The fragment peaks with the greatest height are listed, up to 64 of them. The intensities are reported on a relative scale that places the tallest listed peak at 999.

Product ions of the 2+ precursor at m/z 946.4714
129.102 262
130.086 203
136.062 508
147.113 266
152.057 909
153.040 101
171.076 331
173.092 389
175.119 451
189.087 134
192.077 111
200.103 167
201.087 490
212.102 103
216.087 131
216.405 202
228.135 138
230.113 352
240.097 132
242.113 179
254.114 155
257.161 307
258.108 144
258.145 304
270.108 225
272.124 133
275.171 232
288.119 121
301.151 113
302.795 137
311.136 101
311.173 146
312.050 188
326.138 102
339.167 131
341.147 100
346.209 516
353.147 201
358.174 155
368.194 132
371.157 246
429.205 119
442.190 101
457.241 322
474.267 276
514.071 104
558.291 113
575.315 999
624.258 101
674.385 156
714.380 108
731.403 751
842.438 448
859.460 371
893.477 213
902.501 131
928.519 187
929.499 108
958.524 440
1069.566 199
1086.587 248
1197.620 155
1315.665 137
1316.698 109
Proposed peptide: AESTSTTQQVQGVTQAQK
Confidence in the match: almost certain, 99%
Other candidates: n/a
Modifications: none
Elemental formula: C76H130N24O32
Theoretical neutral mass: 1890.9283 Da
Bonds covered: 12 of 17
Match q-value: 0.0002
From protein: Exported protein (PMI1529, B4EXW2)
Position in protein: 21-38
Organism: Proteus mirabilis
Precursor neutral mass: 1890.928 Da
Order not shown by the fragments: A1-E2, T4-Q8
Labelled peaks:
- 147.11: y1
- 275.17: y2
- 346.21: y3
- 474.27: y4
- 575.32: y5
- 674.39: y6
- 731.40: y7
- 859.46: y8
- 958.52: y9
- 1086.59: y10
- 201.09: b2
- 288.12: b3
- 129.10: y1-H2O
- 130.09: y1-NH3
- 257.16: y2-H2O
- 258.15: y2-NH3
- 457.24: y4-NH3
- 558.29: y5-NH3
- 714.38: y7-NH3
- 842.44: y8-NH3
- 1069.57: y10-NH3
- 1197.62: y11-NH3
- 270.11: b3-H2O
- 371.16: b4-H2O
- 173.09: a2
- 171.08: int(ST-H2O)
- 189.09: int(ST)
- 200.10: int(QA)
- 212.10: int(TQ-H2O)
- 228.14: int(QV)
- 230.11: int(TQ)
- 301.15: int(TQA)
- 358.17: int(TQQ)

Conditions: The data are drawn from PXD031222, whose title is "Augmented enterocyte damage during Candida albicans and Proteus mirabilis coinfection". The study's record names Candida albicans and Proteus mirabilis HI4320. Sample details: strain: HI4320; medium: KBM cell culture medium; treatment: none (unconditioned medium); time: 5 h. Protease for the digest: trypsin. Data were collected on Q Exactive HF.